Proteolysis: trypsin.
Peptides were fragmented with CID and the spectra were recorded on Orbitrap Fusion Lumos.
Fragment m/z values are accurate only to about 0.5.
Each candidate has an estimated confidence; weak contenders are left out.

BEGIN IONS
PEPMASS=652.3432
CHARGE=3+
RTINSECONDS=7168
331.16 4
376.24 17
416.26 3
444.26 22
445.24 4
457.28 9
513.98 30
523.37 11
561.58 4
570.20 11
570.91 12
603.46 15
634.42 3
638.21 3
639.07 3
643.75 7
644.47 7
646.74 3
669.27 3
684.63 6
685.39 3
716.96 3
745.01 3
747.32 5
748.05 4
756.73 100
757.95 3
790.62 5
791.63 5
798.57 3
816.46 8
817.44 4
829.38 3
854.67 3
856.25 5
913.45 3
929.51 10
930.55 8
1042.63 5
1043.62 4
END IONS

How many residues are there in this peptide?
Peptide length = 14 residues.

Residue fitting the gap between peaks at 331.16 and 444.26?
It works out to 113.10, which fits leucine or isoleucine (L/I) (residue mass 113.08).

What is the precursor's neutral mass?
It is 1954.008 Da, since (m/z − 1.00728) × 3 gives that value.

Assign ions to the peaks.
mz,ion
376.24,y1 +K(tmt)
523.37,y2 +F
913.45,y5 +DDC(cam)
457.28,y5^2+
513.98,y6^2+ +L
756.73,y10^2+
331.16,b3 +TTQ
444.26,b4 +I
669.27,b6 +PQ
816.46,b7 +F
929.51,b8 +L
1042.63,b9 +L
716.96,b12^2+ +DDC(cam)
416.26,a4
570.20,y7^2+ or b10-H2O^2+
445.24,b4 M+1
817.44,b7 M+1
1043.62,b9 M+1

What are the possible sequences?
TTQIPQFLLDDC(cam)FK(tmt) - 99%

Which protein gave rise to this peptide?
3'-5' RNA helicase YTHDC2 (YTHDC2, Q9H6S0), residues 223 to 236.

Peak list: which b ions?
b3, b4, b6, b7, b8, b9 and b12.

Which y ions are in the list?
y1, y2, y5, y6 and y10.